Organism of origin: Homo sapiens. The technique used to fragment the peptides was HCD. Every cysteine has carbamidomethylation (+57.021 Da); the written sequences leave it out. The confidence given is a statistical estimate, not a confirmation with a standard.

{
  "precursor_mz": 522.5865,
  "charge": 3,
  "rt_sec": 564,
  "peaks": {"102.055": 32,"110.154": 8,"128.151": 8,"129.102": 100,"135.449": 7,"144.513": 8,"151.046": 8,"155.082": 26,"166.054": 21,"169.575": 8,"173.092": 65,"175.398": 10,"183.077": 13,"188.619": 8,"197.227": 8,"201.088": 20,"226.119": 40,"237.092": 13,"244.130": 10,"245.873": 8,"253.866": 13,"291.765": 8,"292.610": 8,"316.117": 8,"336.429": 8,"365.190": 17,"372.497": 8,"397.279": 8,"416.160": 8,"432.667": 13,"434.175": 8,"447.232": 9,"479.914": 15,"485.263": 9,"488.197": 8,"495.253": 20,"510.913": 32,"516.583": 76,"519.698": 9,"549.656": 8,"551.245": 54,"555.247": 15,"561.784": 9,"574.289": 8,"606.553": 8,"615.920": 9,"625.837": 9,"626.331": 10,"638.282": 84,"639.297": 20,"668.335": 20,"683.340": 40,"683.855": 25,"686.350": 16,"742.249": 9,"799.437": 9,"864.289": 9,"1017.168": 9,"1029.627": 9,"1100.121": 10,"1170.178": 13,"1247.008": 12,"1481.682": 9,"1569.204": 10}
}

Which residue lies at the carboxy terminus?
M = methionine.

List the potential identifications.
EADKEINKSGEKAM[Oxidation]
Probability correct: 99%

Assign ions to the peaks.
a1: 102.06
y1: 166.05
a2: 173.09
b2-H2O: 183.08
b2: 201.09
y2: 237.09
int(DK): 244.13
b3: 316.12
y3: 365.19
precursor-H2O³⁺: 516.58
y5: 551.25
b5-H2O: 555.25
y10²⁺: 561.78
y6-CH4SO: 574.29
y6: 638.28
b6-H2O: 668.34
y12²⁺: 683.34

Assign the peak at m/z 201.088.
m/z 201.088 represents b2, namely the first 2 residues (EA), charge 1+.